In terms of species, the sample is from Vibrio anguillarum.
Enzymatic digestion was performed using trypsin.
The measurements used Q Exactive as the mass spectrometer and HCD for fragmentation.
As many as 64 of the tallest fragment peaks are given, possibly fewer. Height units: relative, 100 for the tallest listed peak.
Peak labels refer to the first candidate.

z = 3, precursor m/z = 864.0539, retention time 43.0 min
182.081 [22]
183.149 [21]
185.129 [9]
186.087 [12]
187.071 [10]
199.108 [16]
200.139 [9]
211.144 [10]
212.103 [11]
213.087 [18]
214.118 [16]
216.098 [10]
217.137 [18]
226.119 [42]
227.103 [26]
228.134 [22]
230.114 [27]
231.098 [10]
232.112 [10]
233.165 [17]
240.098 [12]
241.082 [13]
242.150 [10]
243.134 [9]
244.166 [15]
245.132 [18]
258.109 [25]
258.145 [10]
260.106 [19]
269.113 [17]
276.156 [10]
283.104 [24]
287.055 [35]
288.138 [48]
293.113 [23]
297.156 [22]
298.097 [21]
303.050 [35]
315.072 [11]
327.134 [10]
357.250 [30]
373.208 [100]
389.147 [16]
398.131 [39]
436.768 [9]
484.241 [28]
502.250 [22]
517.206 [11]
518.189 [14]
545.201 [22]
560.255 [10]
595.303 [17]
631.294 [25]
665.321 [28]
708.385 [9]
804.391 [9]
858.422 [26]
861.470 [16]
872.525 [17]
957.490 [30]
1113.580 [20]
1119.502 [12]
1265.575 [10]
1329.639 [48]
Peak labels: 187.071 is b2, 228.134 is internal-AGV, 240.098 is internal-EAG-H2O, 258.109 is internal-EAG, 258.145 is y2-H2O, 276.156 is y2, 283.104 is b3-H2O, 373.208 is y3, 389.147 is internal-EMQ, 398.131 is b4-H2O, 484.241 is y4-H2O, 502.250 is y4, 518.189 is internal-EMQE, 545.201 is b5-H2O, 631.294 is y5, 858.422 is y7, 957.490 is y8, 1113.580 is y10
Likeliest peptide: EGNDFYYEMQEAGVVNIEEPEK (confidence 90%)
Calculated mass: 2589.1217 Da | Precursor error: +7.0 ppm | Share of listed intensity explained: 35% | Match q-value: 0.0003 | Source protein: ATP synthase subunit beta (atpD, A0A191W7F8) | Protein positions: 186-207 | Taxon: Vibrio anguillarum | Order taken from the database: E1-G2, N3-A12, G13-V14, N16-I17, E21-K22